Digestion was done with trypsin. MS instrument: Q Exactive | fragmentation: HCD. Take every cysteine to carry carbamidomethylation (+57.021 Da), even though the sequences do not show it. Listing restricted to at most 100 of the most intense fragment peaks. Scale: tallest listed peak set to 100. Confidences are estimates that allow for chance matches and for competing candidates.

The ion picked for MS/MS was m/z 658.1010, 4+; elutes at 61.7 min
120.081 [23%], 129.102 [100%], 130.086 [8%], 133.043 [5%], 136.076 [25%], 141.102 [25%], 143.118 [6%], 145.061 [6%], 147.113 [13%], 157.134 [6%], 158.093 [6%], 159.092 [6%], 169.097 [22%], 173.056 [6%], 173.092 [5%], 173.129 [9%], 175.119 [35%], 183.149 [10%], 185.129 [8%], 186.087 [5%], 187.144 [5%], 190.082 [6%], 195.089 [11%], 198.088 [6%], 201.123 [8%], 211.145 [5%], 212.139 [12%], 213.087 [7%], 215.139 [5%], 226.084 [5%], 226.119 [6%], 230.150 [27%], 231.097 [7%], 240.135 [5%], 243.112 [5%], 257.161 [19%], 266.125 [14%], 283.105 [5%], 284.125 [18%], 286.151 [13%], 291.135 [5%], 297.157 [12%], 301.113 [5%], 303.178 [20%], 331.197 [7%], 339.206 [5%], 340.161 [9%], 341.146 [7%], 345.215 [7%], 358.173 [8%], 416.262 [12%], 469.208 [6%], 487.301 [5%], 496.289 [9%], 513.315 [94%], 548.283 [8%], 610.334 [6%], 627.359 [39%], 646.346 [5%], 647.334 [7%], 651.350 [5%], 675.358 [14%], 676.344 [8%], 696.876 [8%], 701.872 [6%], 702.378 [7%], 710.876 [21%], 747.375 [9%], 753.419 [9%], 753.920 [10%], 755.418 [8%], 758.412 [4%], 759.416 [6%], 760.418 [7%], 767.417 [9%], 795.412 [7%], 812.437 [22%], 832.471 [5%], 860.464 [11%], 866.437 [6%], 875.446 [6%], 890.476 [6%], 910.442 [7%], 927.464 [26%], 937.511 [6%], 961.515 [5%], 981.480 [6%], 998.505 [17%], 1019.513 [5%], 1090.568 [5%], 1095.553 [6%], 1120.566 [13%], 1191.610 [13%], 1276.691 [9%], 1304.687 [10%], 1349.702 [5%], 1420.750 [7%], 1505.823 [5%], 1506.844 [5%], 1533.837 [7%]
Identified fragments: 175.119: y1, 303.178: y2, 416.262: y3, 513.315: y4, 257.161: y4++, 627.359: y5, 755.418: y6, 812.437: y7, 927.464: y8, 998.505: y9, 1095.553: y10, 548.283: y10++, 230.150: b2, 331.197: b3, 1349.702: b12, 675.358: b12++, 1420.750: b13, 710.876: b13++, 1533.837: b14, 767.417: b14++, 158.093: y1-NH3, 286.151: y2-NH3, 496.289: y4-NH3, 610.334: y5-NH3, 795.412: y7-NH3, 910.442: y8-NH3, 981.480: y9-NH3, 1191.610: y11-NH3, 212.139: b2-H2O, 701.872: b13-H2O++, 758.412: b14-H2O++, 141.102: internal PA-CO, 145.061: internal N(deam)G-CO, 157.134: internal AI-CO, 169.097: internal PA, 173.056: internal N(deam)G, 183.149: internal IP-CO, 185.129: internal AI, 186.087: internal GQ, 187.144: internal TI-CO, 211.145: internal IP, 213.087: internal TE-H2O, 215.139: internal TI, 231.097: internal TE, 284.125: internal PAN(deam), 301.113: internal N(deam)GQ, 339.206: internal PIQ, 340.161: internal QNP, 341.146: internal PAN(deam)G, 469.208: internal PAN(deam)GQ, 120.081: imm. F, 702.378: b13-H2O++ 13C
Ranking:
* TKTETITGFRVDAIPAN(deam)GQNPIQR selected as M+1 (0.90)
Modified residues: deamidation on N17 | Elemental formula: C113H186N34O38 | Calculated mass: 2627.3667 Da | Matched intensity: 60% | Bonds covered: 14 of 23